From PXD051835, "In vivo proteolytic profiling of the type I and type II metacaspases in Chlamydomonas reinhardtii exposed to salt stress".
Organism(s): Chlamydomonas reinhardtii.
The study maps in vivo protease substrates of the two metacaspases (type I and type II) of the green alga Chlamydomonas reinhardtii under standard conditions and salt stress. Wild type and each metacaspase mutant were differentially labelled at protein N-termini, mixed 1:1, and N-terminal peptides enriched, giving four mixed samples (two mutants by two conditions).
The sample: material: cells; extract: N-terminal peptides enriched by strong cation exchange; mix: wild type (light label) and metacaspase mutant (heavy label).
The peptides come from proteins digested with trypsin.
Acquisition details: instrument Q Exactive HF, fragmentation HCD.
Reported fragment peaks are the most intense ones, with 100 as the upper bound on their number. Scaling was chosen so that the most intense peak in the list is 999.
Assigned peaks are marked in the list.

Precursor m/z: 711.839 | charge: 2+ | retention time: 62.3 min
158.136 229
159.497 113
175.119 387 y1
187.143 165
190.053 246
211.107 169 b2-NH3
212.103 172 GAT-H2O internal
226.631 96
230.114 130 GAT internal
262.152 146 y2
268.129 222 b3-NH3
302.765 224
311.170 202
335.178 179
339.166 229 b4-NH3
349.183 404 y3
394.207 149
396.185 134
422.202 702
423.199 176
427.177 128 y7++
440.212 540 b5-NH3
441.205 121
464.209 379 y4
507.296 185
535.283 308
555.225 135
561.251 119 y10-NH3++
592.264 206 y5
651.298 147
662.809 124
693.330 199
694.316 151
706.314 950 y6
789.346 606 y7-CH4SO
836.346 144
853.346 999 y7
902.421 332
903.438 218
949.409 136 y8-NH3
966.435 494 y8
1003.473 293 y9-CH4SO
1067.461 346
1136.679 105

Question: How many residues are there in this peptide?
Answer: 13 residues.

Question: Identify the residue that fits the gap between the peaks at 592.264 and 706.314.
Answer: Spacing 114.050 -> asparagine (N), residue mass 114.043.

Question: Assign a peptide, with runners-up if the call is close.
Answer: QVGATLM[+15.9949]NQDSSR [99%]

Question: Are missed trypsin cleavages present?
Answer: None.

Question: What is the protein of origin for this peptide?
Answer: Kinesin-like protein FLA10 (FLA10, P46869), residues 204 to 216.

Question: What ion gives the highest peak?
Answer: m/z 853.346, ion y7, the last 7 residues (MNQDSSR), charge 1+.

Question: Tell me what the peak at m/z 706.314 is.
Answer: The ion y6 gives the peak at m/z 706.314; it corresponds to the last 6 residues (NQDSSR), charge 1+.